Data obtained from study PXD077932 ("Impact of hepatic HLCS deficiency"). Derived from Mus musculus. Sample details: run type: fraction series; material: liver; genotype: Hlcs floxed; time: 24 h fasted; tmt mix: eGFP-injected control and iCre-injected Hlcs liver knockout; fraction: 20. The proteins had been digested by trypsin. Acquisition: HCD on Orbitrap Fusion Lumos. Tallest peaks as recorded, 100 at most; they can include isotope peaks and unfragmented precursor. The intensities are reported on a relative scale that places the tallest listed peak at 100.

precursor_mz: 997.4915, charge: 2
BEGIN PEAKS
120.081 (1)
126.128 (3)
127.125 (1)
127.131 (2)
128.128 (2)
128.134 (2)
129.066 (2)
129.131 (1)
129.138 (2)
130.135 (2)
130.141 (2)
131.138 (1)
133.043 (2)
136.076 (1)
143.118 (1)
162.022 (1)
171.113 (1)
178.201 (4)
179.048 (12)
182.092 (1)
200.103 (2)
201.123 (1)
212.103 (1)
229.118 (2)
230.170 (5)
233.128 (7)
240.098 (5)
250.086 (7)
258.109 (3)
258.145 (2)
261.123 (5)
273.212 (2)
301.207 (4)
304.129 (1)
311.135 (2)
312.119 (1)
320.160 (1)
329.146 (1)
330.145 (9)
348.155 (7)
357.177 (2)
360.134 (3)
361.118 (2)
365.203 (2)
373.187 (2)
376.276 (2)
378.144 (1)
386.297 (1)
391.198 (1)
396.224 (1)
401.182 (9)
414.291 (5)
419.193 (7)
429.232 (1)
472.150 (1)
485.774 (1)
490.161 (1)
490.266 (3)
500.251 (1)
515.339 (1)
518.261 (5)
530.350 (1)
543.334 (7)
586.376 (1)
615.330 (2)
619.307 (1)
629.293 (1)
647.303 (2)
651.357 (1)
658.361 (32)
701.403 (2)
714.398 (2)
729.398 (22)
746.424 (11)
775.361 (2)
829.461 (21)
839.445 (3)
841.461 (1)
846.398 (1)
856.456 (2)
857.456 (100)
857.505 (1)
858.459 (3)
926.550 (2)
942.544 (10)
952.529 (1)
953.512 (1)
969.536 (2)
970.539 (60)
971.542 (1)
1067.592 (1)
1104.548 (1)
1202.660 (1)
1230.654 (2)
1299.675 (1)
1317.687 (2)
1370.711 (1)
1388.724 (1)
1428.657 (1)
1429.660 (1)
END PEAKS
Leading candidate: (tmt)-ALEDAQIPYSAVEQAC(cam) (0.99)
PTMs: a TMT 6/10/11-plex tag on the N-terminus and carbamidomethylation on C16
Calculated monoisotopic mass: 1992.9665 Da
Error: +1.0 ppm
Cleavages seen: 14 of 15
Source protein: Sterol carrier protein 2 (Scp2, P32020)
Position in protein: 46-61
Organism: Mus musculus
Order not shown by the fragments: V12-E13
Matched peaks: 126.128: reporter ion; 127.125: reporter ion; 127.131: reporter ion; 128.128: reporter ion; 128.134: reporter ion; 129.131: reporter ion; 129.138: reporter ion; 130.135: reporter ion; 130.141: reporter ion; 131.138: reporter ion; 133.043: imm(C(cam)); 136.076: imm(Y); 143.118: AV-CO internal; 171.113: AV internal; 179.048: y1; 200.103: AQ internal; 201.123: VE-CO internal; 229.118: VE internal; 230.170: whole tag; 233.128: PY-CO internal; 240.098: EQ-H2O internal; 250.086: y2; 258.109: EQ internal; 258.145: SAV internal; 261.123: PY internal; 273.212: a1; 301.207: b1; 311.135: EQA-H2O internal; 329.146: EQA internal; 330.145: PYS-H2O internal; 348.155: PYS internal; 357.177: VEQ internal; 360.134: y3-H2O; 361.118: y3-NH3; 378.144: y3; 386.297: a2; 414.291: b2; 419.193: PYSA internal; 490.161: y4-NH3; 515.339: a3; 518.261: PYSAV internal; 543.334: b3; 647.303: PYSAVE internal; 658.361: b4; 701.403: a5; 729.398: b5; 829.461: a6; 839.445: b6-H2O; 857.456: b6; 858.459: b6 iso1; 942.544: a7; 952.529: b7-H2O; 953.512: b7-NH3; 970.539: b7; 971.542: b7 iso1; 1067.592: b8; 1202.660: a9; 1230.654: b9; 1299.675: b10-H2O; 1317.687: b10; 1370.711: b11-H2O; 1388.724: b11